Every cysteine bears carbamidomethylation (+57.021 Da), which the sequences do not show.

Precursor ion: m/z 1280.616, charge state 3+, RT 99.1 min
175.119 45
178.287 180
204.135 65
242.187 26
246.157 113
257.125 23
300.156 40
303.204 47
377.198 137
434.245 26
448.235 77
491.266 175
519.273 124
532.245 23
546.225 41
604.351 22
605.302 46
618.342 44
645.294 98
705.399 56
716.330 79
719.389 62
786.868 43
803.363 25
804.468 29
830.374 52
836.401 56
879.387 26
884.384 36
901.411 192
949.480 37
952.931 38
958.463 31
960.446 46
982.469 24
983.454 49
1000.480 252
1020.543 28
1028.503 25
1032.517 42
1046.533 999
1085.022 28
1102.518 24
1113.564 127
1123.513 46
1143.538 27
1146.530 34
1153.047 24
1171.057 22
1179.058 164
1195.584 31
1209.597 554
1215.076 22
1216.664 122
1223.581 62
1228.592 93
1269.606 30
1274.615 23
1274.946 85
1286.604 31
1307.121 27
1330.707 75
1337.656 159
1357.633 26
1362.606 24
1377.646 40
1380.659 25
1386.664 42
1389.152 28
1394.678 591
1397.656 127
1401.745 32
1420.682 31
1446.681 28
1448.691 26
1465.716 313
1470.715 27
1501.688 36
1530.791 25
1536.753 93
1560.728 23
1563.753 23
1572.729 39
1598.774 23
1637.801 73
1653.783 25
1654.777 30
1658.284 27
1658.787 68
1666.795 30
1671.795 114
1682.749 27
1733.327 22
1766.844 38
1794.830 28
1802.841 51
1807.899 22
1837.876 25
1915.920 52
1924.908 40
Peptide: AEVMDVANAVLDGTDAVMLSAETAAGQYPSE(me)TVAAMAR
Match probability: 90%
Next best: nothing close
Chemical formula: C161H263N43O59S3; Backbone bonds with an ion: 32 of 37; Protein match: Pyruvate kinase II (pykA, P21599); Taxon: Escherichia coli; Observed mass: 3838.826 Da; Residues whose order the peaks leave open: A1-V3, M4-D5, G13-T14, S30-E31
Marked peaks:
y1	175.119
y2	246.157
y3	377.198
y4	448.235
y5	519.273
y6	618.342
y7	719.389
y9	949.480
y10	1046.533
y11	1209.597
y11++	605.302
y12	1337.656
y13	1394.678
y14	1465.716
y15	1536.753
y16	1637.801
y17	1766.844
y18	1837.876
y19	1924.908
y21++	1085.022
y28++	1420.682
b3	300.156
b5	546.225
b6	645.294
b7	716.330
b8	830.374
b9	901.411
b10	1000.480
b11	1113.564
b12	1228.592
b14	1386.664
b15	1501.688
b16	1572.729
b17	1671.795
b18	1802.841
b19	1915.920
y13-NH3	1377.646
y14-NH3	1448.691
y25-NH3++	1269.606
b9-NH3	884.384
b10-H2O	982.469
b10-NH3	983.454
b17-H2O	1653.783
b17-NH3	1654.777
precursor-H2O+++	1274.615
precursor-NH3+++	1274.946
ANA internal	257.125

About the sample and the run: Organism(s): Escherichia coli. Protease used: trypsin. For these measurements the instrument was Orbitrap Fusion Lumos and fragmentation was done by HCD.